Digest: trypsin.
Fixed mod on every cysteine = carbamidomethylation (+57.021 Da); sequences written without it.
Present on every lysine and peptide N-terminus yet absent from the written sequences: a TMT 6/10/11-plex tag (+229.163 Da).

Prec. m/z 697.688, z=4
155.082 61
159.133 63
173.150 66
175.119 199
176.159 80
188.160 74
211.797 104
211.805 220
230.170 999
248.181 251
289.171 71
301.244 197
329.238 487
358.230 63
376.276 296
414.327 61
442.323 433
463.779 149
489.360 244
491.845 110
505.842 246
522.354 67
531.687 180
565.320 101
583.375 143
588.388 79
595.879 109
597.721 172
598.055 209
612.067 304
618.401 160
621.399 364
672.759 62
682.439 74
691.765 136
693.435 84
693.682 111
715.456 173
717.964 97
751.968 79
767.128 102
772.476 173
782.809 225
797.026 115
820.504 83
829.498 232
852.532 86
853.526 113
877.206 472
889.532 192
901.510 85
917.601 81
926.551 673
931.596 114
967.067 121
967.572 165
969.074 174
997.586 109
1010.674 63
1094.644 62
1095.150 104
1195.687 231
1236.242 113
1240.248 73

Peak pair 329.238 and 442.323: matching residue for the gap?
The distance between the peaks is 113.085, which fits the residue mass of leucine or isoleucine (L/I), 113.084.

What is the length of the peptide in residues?
Length: 18 residues.

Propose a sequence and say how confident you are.
VLPNKPQKPTAPGGPELK
Estimated confidence: confident

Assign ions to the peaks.
230.170 is cleaved tag | 926.551 is y7 | 329.238 is b1 | 442.323 is b2 | 621.399 is b11^3 | 376.276 is y1 | 505.842 is b5^2 | 489.360 is y2 | 829.498 is y6 | 1195.687 is y10 | 782.809 is y16^3 | 598.055 is b10^3 M+1 | 301.244 is a1 | 889.532 is y13^2 | 531.687 is b8^3 | 772.476 is y5 | 715.456 is y4 | 597.721 is b10^3 | 618.401 is y3 | 463.779 is y7^2 | 583.375 is internal KPQ | 691.765 is b14^3 | 797.026 is b8^2 | 931.596 is b11^2 | 693.682 is prec-NH3^4 M+1 | 997.586 is y8 | 767.128 is b16^3 | 693.435 is prec-NH3^4 | 820.504 is y17^3 | 358.230 is y4^2 | 1010.674 is b5 | 672.759 is b13^3 | 414.327 is a2 | 155.082 is internal PG

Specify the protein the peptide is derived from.
Translation initiation factor IF-2 (infB, Q31LL9), residues 273 to 290; the same sequence is also encoded elsewhere (other genes: 1).

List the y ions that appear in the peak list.
y1, y2, y3, y4, y5, y6, y7, y8, y10, y13, y16 and y17.